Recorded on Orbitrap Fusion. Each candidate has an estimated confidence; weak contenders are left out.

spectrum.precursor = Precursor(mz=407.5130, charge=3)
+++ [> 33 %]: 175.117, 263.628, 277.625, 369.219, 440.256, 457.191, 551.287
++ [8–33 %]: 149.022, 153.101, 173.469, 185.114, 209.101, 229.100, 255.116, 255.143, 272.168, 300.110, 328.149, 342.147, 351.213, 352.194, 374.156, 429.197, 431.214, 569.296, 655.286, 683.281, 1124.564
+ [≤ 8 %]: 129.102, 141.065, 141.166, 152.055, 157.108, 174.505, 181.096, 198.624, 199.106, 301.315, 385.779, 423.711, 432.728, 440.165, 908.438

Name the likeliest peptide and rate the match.
C[Carbamidomethyl]RGT[Phospho]PEAPPR (confidence 99%)

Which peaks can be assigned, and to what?
ion	m/z
y1-H2O	157.108
y1	175.117
y3++	185.114
b4-H3PO4++	229.100
y2-NH3	255.143
y2	272.168
b5-H3PO4++	277.625
b2-NH3	300.110
b6-H3PO4++	342.147
y3-H2O	351.213
y3-NH3	352.194
y3	369.219
b3	374.156
y4	440.256
b4-H3PO4	457.191
y5-H2O	551.287
y5	569.296
b6-H3PO4	683.281